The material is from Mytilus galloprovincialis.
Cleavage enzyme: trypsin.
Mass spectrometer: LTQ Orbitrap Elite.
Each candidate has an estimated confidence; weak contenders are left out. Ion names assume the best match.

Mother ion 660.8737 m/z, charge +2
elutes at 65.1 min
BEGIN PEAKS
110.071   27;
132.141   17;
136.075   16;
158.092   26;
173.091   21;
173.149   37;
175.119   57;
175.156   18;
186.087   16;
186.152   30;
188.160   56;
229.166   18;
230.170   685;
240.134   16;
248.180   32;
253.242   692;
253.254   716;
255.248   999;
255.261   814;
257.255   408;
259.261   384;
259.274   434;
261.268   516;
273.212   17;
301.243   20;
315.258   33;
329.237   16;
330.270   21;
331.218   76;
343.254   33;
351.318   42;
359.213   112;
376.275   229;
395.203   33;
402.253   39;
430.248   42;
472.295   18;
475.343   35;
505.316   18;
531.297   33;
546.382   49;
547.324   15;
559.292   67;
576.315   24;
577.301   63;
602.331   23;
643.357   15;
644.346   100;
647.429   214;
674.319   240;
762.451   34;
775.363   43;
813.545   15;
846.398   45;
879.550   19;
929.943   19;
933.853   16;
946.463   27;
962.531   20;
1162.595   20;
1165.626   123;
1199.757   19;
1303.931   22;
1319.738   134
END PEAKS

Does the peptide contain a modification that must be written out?
Yes. Modification(s): a TMT 6/10/11-plex tag on the N-terminus, deamidation on N4 and a TMT 6/10/11-plex tag on K8.

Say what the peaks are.
376.275 is y1 +K[+229.1629]; 475.343 is y2 +V; 546.382 is y3 +A; 647.429 is y4 +T; 762.451 is y5 +N[+0.9840]; 962.531 is y7 +AE; 359.213 is b1 +[+229.1629]-E; 430.248 is b2 +A; 559.292 is b3 +E; 674.319 is b4 +N[+0.9840]; 775.363 is b5 +T; 846.398 is b6 +A; 331.218 is a1; 402.253 is a2; 531.297 is a3; 230.170 is cleaved tag

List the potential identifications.
1. [+229.1629]-EAEN[+0.9840]TAVK[+229.1629]: firm

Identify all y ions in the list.
y1, y2, y3, y4, y5 and y7.